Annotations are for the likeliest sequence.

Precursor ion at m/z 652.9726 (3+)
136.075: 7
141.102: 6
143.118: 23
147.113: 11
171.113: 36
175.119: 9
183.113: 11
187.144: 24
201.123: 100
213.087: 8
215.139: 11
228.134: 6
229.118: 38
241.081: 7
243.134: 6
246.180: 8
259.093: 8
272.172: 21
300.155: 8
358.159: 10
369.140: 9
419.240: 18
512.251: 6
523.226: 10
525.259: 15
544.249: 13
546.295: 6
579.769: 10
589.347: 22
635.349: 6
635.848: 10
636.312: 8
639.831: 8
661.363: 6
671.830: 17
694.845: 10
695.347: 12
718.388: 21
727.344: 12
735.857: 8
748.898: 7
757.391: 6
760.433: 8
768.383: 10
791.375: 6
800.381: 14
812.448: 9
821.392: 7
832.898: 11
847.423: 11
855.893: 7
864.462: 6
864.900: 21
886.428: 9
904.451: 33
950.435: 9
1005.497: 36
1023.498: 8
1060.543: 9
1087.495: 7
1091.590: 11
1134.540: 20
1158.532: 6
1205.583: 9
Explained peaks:
m/z 175.119: y1 +R
m/z 523.226: y4 +NSM[+15.9949]
m/z 821.392: y7 +QAV
m/z 950.435: y8 +E
m/z 1087.495: y9 +H
m/z 544.249: y9++
m/z 1158.532: y10 +A
m/z 579.769: y10++
m/z 636.312: y11++ +L
m/z 671.830: y12++ +A
m/z 735.857: y13++ +Q
m/z 800.381: y14++ +E
m/z 864.900: y15++ +E
m/z 229.118: b2 +DL
m/z 358.159: b3 +E
m/z 757.391: y7-CH4SO
m/z 1023.498: y9-CH4SO
m/z 512.251: y9-CH4SO++
m/z 639.831: y12-CH4SO++
m/z 727.344: y13-NH3++
m/z 768.383: y14-CH4SO++
m/z 791.375: y14-H2O++
m/z 832.898: y15-CH4SO++
m/z 855.893: y15-H2O++
m/z 201.123: a2
Suggested sequence: DLEEQALAHEQAVNSM[+15.9949]R (prob. 0.99)
Elemental formula: C79H129N25O31S; Matched intensity: 42%; Bonds covered: 11 of 16; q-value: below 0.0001; Protein match: Myosin motor domain-containing protein (NEMVEDRAFT_v1g60683, A7RUF8); Position in protein: 459-475; Protein's organism: Nematostella vectensis; Stretches of unproven order: D1-L2, Q11-V13, N14-M16

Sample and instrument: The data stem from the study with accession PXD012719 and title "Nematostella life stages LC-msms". The sample under study is from Nematostella vectensis. Cleaved with trypsin. Fragmentation was carried out by HCD, with Q Exactive as the instrument.